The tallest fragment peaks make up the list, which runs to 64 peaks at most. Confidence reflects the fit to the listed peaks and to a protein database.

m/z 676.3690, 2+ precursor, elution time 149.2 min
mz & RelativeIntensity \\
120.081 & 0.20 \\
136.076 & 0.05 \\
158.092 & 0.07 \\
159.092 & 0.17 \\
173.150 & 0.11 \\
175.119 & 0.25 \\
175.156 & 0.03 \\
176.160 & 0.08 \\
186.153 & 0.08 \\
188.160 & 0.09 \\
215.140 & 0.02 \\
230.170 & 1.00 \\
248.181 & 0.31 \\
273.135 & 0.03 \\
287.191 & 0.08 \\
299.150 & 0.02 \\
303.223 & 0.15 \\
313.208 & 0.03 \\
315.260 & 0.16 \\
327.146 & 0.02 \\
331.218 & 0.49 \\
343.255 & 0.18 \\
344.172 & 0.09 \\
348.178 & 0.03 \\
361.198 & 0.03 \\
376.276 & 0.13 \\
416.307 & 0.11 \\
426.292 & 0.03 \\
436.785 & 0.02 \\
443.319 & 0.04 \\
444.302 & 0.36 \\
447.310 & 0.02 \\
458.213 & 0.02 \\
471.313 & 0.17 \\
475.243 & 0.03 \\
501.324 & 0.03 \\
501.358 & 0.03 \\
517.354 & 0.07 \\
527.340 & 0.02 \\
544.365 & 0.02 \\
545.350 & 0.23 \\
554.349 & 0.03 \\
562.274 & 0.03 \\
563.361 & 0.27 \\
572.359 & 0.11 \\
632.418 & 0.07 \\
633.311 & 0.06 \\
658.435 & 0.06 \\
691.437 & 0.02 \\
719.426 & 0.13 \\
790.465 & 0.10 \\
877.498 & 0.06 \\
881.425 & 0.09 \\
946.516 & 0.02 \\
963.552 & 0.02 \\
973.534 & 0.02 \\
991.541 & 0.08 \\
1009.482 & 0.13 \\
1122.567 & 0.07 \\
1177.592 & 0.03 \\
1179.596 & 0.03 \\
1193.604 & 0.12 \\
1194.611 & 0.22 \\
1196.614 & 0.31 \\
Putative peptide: (+229.16)-LQTFASNWR
Match probability: 99%
Formula: C59[13C]4H95N16[15N]O16 | Theoretical neutral mass: 1350.7247 Da | Precursor error: -0.9 ppm | Share of listed intensity explained: 46% | Backbone bonds with an ion: 8 of 8 | Protein match: Pro-cathepsin H (CTSH, P09668) | Observed mass: 1350.723 Da
Annotated peaks:
175.12: y1
361.20: y2
475.24: y3
562.27: y4
633.31: y5
881.43: y7
1009.48: y8
343.26: b1
471.31: b2
572.36: b3
719.43: b4
790.47: b5
877.50: b6
991.54: b7
158.09: y1-NH3
344.17: y2-NH3
458.21: y3-NH3
554.35: b3-H2O
973.53: b7-H2O
315.26: a1
443.32: a2
544.37: a3
691.44: a4
963.55: a7
120.08: imm(F)
159.09: imm(W)
230.17: intact tag

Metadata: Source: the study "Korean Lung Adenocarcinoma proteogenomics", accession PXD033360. Species sampled: Homo sapiens. Recorded for this sample: material: lung tissue; clinical group: never-smoker lung adenocarcinoma without EGFR or ALK alteration; extract: tryptic peptides, high-pH reversed-phase fraction, global proteome; fraction: 22. Digestion was done with trypsin. Recorded with HCD fragmentation (instrument: Q Exactive).